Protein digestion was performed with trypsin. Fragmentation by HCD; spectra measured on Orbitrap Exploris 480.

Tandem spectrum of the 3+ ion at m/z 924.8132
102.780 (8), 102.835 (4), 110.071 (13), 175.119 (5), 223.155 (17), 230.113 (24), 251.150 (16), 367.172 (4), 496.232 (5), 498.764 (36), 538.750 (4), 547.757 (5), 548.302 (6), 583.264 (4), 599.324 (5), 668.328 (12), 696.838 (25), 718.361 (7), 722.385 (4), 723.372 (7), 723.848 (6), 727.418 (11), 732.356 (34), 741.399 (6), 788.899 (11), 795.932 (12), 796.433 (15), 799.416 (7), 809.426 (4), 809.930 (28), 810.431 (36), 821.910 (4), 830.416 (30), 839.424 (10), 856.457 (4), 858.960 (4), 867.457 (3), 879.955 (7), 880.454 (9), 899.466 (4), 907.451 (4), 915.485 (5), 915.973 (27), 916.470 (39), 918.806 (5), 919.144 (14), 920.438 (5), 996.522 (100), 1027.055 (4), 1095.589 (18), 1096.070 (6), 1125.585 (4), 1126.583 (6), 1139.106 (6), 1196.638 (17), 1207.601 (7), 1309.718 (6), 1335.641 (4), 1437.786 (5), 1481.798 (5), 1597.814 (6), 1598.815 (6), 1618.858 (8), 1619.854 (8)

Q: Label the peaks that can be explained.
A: y1 +R at 175.119 | y5 at 599.324 | y6 +K at 727.418 | y8 +GD at 899.466 | y9 +P at 996.522 | y9^2 at 498.764 | y10 +V at 1095.589 | y10^2 at 548.302 | y11 +T at 1196.638 | y12 +L at 1309.718 | y14 +GA at 1437.786 | y20^2 at 1027.055 | y22^2 +SH at 1139.106 | b4 at 496.232 | b5 +S at 583.264 | b8 +HSI at 920.438 | b10^2 +SS at 547.757 | b11 +L at 1207.601 | b12 +Q at 1335.641 | b12^2 at 668.328 | b13^2 +G at 696.838 | b14^2 +A at 732.356 | b15^2 +L at 788.899 | b16^2 +T at 839.424 | b10-H2O^2 at 538.750 | b14-NH3^2 at 723.848 | b16-H2O^2 at 830.416 | b17-H2O^2 at 879.955 | b17-NH3^2 at 880.454 | prec-H2O^3 at 918.806 | prec-NH3^3 at 919.144 | internal LH-CO at 223.155 | internal LH at 251.150 | H immonium at 110.071

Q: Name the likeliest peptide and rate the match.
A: MNLHSHSISSLQGALTVPGDKSISHR
Estimated probability: 0.99

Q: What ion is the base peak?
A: At m/z 996.522: y9, corresponding to the last 9 residues (PGDKSISHR), charge 1+.

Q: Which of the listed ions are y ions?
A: y1, y5, y6, y8, y9, y10, y11, y12, y14, y20 and y22.